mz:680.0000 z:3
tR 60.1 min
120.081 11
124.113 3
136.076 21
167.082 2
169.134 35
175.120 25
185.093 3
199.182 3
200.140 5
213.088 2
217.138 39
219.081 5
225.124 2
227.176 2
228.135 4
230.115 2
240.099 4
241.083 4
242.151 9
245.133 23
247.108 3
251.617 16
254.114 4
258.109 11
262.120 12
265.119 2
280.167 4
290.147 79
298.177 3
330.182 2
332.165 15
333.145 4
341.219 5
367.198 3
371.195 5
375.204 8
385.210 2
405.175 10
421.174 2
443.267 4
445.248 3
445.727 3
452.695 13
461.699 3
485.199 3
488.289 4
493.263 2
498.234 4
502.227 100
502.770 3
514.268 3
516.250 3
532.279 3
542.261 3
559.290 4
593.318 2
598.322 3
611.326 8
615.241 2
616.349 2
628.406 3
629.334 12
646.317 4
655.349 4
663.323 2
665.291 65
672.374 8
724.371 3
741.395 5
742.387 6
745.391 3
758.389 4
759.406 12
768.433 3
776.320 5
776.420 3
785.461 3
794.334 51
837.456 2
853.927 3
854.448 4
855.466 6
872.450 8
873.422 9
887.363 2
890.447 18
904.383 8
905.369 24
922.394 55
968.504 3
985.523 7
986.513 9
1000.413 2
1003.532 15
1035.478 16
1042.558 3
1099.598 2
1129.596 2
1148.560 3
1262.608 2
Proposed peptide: IMSPSLFNLLQEYPDDR
Posterior probability: 0.90
Theoretical neutral mass: 2036.9877 Da
Mass error: -4.7 ppm
Bond coverage: 14 of 16
Precursor neutral mass: 2036.978 Da
Fragment assignments: 120.08 -> immonium F; 136.08 -> immonium Y; 167.08 -> internal SP-H2O; 175.12 -> y(1); 185.09 -> internal SP; 199.18 -> internal LL-CO; 200.14 -> internal NL-CO; 213.09 -> internal PD; 217.14 -> a(2); 219.08 -> internal MS; 227.18 -> internal LL; 228.14 -> internal NL; 230.12 -> internal QE-CO; 240.10 -> internal QE-H2O; 242.15 -> internal LQ; 245.13 -> b(2); 251.62 -> y(4)++; 258.11 -> internal QE; 262.12 -> internal FN; 280.17 -> internal PSL-H2O; 290.15 -> y(2); 298.18 -> internal PSL; 332.17 -> b(3); 341.22 -> internal NLL; 371.20 -> internal LQE; 375.20 -> internal LFN; 385.21 -> internal SPSL; 405.18 -> y(3); 421.17 -> internal QEY; 445.25 -> internal PSLF; 452.70 -> y(7)-H2O++; 461.70 -> y(7)++; 485.20 -> y(4)-NH3; 488.29 -> internal LFNL; 502.23 -> y(4); 516.25 -> b(5); 559.29 -> internal PSLFN; 611.33 -> b(6)-H2O; 629.33 -> b(6); 665.29 -> y(5); 672.37 -> internal PSLFNL; 758.39 -> b(7)-H2O; 776.32 -> y(6)-H2O; 794.33 -> y(6); 853.93 -> y(14)++; 873.42 -> b(8)-NH3; 890.45 -> b(8); 904.38 -> y(7)-H2O; 905.37 -> y(7)-NH3; 922.39 -> y(7); 985.52 -> b(9)-H2O; 986.51 -> b(9)-NH3; 1003.53 -> b(9); 1035.48 -> y(8); 1099.60 -> b(10)-NH3; 1148.56 -> y(9); 1262.61 -> y(10)

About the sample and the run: The specimen is from Homo sapiens. MS/MS fragmentation: HCD.